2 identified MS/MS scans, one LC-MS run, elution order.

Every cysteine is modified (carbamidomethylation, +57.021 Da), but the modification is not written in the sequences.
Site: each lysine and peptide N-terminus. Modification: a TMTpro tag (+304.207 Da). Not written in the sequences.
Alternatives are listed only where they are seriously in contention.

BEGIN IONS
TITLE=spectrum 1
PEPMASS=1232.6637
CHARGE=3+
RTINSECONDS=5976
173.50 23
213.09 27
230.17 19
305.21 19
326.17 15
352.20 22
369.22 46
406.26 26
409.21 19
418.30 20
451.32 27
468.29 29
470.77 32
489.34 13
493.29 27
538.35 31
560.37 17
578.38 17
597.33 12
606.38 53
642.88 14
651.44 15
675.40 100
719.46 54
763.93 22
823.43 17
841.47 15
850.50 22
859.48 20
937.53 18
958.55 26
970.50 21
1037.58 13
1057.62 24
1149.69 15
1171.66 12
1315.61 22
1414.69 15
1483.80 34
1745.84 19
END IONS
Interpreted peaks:
451.32,y1
538.35,y2
651.44,y3
1037.58,y6
1483.80,y10
418.30,b1
489.34,b2
560.37,b3
675.40,b4
859.48,b6
958.55,b7
1057.62,b8
1171.66,b9
841.47,b6-H2O
326.17,internal-PDI
305.21,cleaved tag
Top candidate: LAADPSVVNLGQGFPDITLPSYVQEELSK (0.90)
Calculated mass: 3694.9955 Da
Precursor error: -7.1 ppm
Explained intensity: 40%
Taxon: Rattus norvegicus
Further peaks fit a co-eluting peptide: TSLIMSLVSEEFPEEVPPR [z=2] - y3 369.22, y4 468.29, b2 493.29, y5 597.33, b3 606.38, b4 719.46, y7 823.43, b5 850.50, b6 937.53, y8 970.50, b8 1149.69, y11 1315.61, y12 1414.69, y15 1745.84

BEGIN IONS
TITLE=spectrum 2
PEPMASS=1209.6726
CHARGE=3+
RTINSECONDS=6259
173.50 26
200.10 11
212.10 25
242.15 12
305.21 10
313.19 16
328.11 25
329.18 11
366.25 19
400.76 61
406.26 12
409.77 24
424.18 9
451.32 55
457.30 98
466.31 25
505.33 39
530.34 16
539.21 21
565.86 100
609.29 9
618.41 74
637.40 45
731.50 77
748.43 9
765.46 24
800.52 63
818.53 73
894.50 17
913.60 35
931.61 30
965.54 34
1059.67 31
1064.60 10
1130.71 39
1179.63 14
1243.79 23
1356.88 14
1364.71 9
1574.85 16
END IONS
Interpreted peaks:
451.32,y1
637.40,y2
765.46,y3
894.50,y4
965.54,y5
1064.60,y6
1179.63,y7
1364.71,y9
1574.85,y11
406.26,b1
505.33,b2
618.41,b3
731.50,b4
818.53,b5
931.61,b6
1059.67,b7
1130.71,b8
1243.79,b9
1356.88,b10
748.43,y3-NH3
800.52,b5-H2O
913.60,b6-H2O
200.10,internal-QA
212.10,internal-PN
242.15,internal-IQ
313.19,internal-IQA
328.11,internal-PDD
329.18,internal-SIQ
424.18,internal-PNPD
539.21,internal-PNPDD
609.29,internal-PDDPLA
305.21,cleaved tag
Top candidate: TVLLSIQALLSAPNPDDPLANDVAEQWK (0.99)
Calculated mass: 3625.9853 Da
Precursor error: +3.0 ppm
Explained intensity: 71%

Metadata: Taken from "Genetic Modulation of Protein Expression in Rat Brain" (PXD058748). Species: Rattus norvegicus. Sample details: material: whole brain. Proteins were digested with trypsin. Note that the data were acquired on Orbitrap Fusion with HCD fragmentation.